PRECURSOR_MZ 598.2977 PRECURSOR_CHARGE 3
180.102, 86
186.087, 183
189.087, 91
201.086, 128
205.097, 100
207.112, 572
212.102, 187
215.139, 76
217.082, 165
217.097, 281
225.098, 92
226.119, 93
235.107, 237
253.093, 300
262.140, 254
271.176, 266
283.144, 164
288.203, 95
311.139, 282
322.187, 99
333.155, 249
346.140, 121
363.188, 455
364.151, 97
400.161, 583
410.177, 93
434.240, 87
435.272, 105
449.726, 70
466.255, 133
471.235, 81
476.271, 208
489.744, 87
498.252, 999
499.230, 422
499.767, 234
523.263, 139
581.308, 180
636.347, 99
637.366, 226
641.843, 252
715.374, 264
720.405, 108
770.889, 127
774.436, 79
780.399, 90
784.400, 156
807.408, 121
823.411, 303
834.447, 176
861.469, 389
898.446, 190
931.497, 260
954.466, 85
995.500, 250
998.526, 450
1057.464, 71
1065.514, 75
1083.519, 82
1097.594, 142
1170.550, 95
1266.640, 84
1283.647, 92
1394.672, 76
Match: FSEFGQVHSANIITDK [high, 99%]
Precursor error: -4.4 ppm
Explained intensity: 39%
Backbone bonds with an ion: 11 of 15
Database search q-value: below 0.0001
Neutral mass: 1791.871 Da
Labelled peaks: a2 = 207.112 | b2-H2O = 217.097 | b2 = 235.107 | y2 = 262.140 | int(FGQ) = 333.155 | b3-H2O = 346.140 | y3 = 363.188 | b3 = 364.151 | int(HSAN) = 410.177 | y4 = 476.271 | y9++ = 499.767 | y12++ = 641.843 | y13++ = 715.374 | y14-H2O++ = 770.889 | y7 = 774.436 | y15++ = 823.411 | y8 = 861.469 | y9 = 998.526 | y10 = 1097.594
Probable second peptide in the scan: AEPNM(+15.99)TTIFR, 2+, precursor 598.29. Ions: b2 = 201.086 | y2 = 322.187 | y3 = 435.272 | y5 = 637.366 | y6 = 784.400 | y7 = 898.446 | y8 = 995.500

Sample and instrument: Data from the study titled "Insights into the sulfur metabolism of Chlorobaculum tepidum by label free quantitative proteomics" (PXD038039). Sample from Chlorobaculum tepidum TLS. Experimental condition: material: whole cell lysate; time: 40 hours post incubation. Enzyme used for proteolysis: trypsin. Ions fragmented via HCD.